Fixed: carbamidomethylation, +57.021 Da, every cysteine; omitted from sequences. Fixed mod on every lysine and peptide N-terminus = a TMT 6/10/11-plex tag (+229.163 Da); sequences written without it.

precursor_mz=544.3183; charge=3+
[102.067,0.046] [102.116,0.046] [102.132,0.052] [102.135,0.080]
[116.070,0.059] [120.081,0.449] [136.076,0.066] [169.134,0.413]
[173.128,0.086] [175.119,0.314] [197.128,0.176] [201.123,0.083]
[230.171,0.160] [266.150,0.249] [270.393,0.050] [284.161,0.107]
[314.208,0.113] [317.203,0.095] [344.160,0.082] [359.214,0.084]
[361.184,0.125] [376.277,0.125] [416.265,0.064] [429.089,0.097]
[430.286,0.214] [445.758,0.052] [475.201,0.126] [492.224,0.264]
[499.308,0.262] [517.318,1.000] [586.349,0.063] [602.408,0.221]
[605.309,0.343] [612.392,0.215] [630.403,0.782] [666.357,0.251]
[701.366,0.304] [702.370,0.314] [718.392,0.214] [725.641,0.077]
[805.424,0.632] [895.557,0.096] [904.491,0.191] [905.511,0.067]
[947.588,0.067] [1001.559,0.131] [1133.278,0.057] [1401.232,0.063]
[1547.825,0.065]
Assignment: SLSIPVSLLMGER
ID confidence: confident
Also possible: none
Mods: only the fixed ones
Chemical formula: C69[13C]4H128N17[15N]O21S
Monoisotopic mass: 1629.9327 Da
Error: +0.2 ppm
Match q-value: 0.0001
Taxon: Rattus norvegicus
Order not fixed by the main ion series: G11-E12
Marked peaks: {"169.13": "internal PV-CO", "173.13": "internal LS-CO", "175.12": "y1", "197.13": "internal PV", "201.12": "internal LS", "230.17": "intact tag", "266.15": "internal PVS-H2O", "284.16": "internal PVS", "314.21": "internal LSI", "317.20": "b1", "344.16": "y3-NH3", "361.18": "y3", "430.29": "b2", "475.20": "y4-NH3", "492.22": "y4", "499.31": "b3-H2O", "517.32": "b3", "602.41": "a4", "605.31": "y5", "612.39": "b4-H2O", "630.40": "b4", "701.37": "y6-NH3", "718.39": "y6", "805.42": "y7", "904.49": "y8"}

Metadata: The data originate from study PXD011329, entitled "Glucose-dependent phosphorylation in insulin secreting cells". Source species: Rattus norvegicus. Enzyme used for proteolysis: trypsin. For these measurements the instrument was LTQ Orbitrap Elite.